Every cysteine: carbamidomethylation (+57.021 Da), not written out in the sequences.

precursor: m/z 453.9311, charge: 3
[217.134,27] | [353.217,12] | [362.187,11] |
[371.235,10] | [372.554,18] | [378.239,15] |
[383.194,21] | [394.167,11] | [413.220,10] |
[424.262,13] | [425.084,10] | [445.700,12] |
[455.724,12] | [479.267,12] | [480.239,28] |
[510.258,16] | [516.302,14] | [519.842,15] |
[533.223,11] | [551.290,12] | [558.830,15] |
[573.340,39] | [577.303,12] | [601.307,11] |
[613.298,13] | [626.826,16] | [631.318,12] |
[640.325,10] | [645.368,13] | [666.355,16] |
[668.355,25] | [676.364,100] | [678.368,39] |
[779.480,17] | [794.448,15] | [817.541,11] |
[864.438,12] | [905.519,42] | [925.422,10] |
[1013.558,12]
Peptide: MIPIKTPVGEFK
Reliability: probable
PTMs: none | Chemical formula: C64H106N14O16S | Calculated mass: 1358.7632 Da | Precursor error: +6.1 ppm | Explained intensity: 32% | From protein: Proline iminopeptidase (fpaP, A5FIF5) | Stretches of unproven order: M1-I2, P3-I4, K5-T6, P7-V8, G9-K12
Interpreted peaks:
- 217.13: a2
- 372.55: y10^3
- 383.19: internal PVGE
- 480.24: y4
- 676.36: y6
- 905.52: y8

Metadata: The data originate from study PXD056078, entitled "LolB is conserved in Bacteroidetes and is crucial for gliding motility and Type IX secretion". Organism of origin: Flavobacterium johnsoniae. The digesting enzyme was trypsin. Which instrument? timsTOF Pro.